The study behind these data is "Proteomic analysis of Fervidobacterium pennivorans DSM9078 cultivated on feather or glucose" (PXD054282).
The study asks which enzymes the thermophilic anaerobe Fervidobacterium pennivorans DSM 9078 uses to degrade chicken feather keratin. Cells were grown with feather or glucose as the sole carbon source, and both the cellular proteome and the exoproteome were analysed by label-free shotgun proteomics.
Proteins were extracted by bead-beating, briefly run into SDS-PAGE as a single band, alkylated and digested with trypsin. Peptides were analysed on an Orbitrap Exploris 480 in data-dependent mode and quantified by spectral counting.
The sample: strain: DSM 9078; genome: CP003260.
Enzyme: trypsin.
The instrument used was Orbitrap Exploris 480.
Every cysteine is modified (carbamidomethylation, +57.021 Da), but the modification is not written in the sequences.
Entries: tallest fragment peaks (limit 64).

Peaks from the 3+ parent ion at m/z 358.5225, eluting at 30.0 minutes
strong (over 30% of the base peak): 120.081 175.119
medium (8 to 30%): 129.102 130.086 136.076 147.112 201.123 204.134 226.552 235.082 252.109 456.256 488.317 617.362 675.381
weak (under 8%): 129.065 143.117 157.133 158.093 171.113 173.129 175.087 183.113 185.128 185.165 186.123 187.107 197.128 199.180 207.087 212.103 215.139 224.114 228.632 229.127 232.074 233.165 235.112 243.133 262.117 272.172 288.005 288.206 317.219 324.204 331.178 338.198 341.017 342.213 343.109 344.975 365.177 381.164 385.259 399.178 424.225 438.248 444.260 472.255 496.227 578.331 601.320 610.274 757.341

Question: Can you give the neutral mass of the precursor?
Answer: A neutral mass of 1072.546 Da follows from (m/z − 1.00728) × 3.

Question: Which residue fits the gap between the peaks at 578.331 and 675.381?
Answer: A difference of 97.050 is observed; it matches proline (P), residue mass 97.053.

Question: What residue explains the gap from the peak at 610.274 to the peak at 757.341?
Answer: The gap equals 147.067 and corresponds to phenylalanine (F), which has a residue mass of 147.068.

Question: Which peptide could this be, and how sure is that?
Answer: FNHPGGFIGK
Conf.: secure, 99%
Also possible: nothing close

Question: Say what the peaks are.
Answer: 120.081 [immonium F] | 129.102 [y1-18] | 130.086 [y1-17] | 147.112 [y1] | 186.123 [y2-18] | 187.107 [y2-17] | 204.134 [y2] | 212.103 [int. PGG] | 262.117 [b2] | 317.219 [y3] | 338.198 [y7^2] | 381.164 [b3-18] | 399.178 [b3] | 472.255 [int. PGGFI] | 496.227 [b4] | 578.331 [y6] | 610.274 [b6] | 675.381 [y7] | 757.341 [b7]